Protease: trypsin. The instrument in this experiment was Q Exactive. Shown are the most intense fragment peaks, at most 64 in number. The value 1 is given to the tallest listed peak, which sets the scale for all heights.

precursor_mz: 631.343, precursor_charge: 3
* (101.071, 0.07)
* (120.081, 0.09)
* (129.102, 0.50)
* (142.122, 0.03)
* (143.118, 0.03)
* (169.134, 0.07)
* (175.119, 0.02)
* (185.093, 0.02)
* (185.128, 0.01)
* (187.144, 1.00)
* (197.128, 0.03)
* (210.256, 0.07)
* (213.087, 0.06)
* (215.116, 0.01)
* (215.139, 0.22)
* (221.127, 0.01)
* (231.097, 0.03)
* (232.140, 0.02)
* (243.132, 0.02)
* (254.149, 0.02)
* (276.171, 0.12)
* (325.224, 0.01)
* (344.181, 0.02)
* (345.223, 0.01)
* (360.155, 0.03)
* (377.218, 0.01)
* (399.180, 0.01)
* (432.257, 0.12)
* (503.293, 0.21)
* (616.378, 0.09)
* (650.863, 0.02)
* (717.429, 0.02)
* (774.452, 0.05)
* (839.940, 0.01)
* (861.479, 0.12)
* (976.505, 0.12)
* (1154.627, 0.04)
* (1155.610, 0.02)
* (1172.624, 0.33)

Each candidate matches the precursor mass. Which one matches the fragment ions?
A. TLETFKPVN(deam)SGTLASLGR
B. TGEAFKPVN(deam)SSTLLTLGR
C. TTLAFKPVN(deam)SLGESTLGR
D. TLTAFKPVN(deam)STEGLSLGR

Chosen: A (TLETFKPVN(deam)SGTLASLGR). How many b and y ions does each candidate match? 14 for A, 3 for B, 3 for C and 5 for D.

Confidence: near certain
Interpreted peaks: 120.081 is immonium F, 175.119 is y1, 185.128 is internal-LA, 187.144 is a2, 197.128 is b2-H2O, 213.087 is internal-ET-H2O, 215.116 is y2-NH3, 215.139 is b2, 231.097 is internal-ET, 232.140 is y2, 243.132 is internal-LE, 276.171 is internal-FK, 325.224 is internal-KPV, 344.181 is b3, 345.223 is y3, 377.218 is internal-TFK, 432.257 is y4, 503.293 is y5, 616.378 is y6, 650.863 is y13 2+, 717.429 is y7, 774.452 is y8, 861.479 is y9, 976.505 is y10, 1155.610 is y12-NH3, 1172.624 is y12